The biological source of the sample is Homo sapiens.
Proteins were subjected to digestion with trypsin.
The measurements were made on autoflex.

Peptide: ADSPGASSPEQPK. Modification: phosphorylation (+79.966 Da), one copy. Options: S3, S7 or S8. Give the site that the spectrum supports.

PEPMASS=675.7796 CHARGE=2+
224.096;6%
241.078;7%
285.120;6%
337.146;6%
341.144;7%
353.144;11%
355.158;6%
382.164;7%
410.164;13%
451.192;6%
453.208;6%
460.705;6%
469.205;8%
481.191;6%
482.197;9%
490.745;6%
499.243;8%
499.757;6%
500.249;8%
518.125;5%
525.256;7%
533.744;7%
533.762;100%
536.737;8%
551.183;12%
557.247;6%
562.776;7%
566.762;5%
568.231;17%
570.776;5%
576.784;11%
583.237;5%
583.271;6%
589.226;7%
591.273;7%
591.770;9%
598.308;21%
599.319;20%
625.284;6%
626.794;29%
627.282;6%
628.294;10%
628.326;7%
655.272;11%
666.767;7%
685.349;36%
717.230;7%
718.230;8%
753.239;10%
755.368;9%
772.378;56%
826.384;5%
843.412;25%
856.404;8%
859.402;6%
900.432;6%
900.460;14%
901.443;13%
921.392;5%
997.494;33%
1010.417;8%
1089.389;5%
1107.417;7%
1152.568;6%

Ion(s) y7 at 772.378, y8 at 843.412 and y10 at 997.494: match for S3, no match for S7. Ion(s) y6 at 685.349, y7 at 772.378 and y10 at 997.494: match for S3, no match for S8. The peptide is ADS[Phospho]PGASSPEQPK; the site is S3.

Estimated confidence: firm, 99%
Fragment matches:
598.31 → y5
685.35 → y6
772.38 → y7
843.41 → y8
900.43 → y9
997.49 → y10
499.24 → y10++
753.24 → b8
1107.42 → b11
755.37 → y7-NH3
826.38 → y8-NH3
490.75 → y10-NH3++
533.76 → y11-H3PO4++
591.27 → y12-H3PO4++
353.14 → b4-H3PO4
410.16 → b5-H3PO4
481.19 → b6-H3PO4
568.23 → b7-H3PO4
655.27 → b8-H3PO4
1089.39 → b11-H2O
626.79 → p-H3PO4++
666.77 → p-H2O++
337.15 → int PEQ-H2O
355.16 → int PEQ
591.77 → y12-H3PO4++ 13C